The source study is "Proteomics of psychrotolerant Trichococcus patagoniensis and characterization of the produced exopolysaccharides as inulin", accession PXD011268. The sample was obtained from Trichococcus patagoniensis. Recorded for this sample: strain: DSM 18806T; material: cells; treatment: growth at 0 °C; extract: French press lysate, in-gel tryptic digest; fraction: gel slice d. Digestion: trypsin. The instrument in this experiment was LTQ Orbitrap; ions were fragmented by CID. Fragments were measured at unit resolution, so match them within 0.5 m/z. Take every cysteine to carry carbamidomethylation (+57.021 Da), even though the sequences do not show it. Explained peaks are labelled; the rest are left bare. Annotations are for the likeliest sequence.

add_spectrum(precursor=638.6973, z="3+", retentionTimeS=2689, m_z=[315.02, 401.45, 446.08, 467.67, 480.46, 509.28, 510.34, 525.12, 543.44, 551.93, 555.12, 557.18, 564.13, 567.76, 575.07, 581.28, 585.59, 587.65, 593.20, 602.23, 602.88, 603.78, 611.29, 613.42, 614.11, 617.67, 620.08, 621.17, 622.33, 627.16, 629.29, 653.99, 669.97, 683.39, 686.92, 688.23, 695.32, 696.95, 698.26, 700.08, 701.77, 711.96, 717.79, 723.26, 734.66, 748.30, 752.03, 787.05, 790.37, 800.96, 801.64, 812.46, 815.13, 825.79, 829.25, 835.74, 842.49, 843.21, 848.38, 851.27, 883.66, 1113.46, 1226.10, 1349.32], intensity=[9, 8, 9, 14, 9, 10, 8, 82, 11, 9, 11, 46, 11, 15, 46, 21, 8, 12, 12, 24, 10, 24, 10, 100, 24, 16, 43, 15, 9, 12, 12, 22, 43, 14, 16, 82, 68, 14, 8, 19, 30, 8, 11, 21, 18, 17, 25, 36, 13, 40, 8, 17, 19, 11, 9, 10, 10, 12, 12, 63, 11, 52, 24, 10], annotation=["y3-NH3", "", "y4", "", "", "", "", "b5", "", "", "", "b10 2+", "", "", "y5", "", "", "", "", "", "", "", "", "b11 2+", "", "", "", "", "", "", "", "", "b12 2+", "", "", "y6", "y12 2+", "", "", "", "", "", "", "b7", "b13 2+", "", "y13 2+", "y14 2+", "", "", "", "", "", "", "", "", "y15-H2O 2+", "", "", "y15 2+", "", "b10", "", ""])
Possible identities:
- IVQALPTINYLIENNAK (0.99)
Molecular formula: C87H144N22O26 | Calculated monoisotopic mass: 1913.0622 Da | Backbone bonds with an ion: 9 of 16 | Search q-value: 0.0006 | Protein match: Phosphoglycerate kinase (pgk, A0A2T5IN96) | Location: 37-53 | Organism: Trichococcus patagoniensis | Residues the ladder does not order: I1-V2, P6-T7, I8-Y10, N14-K17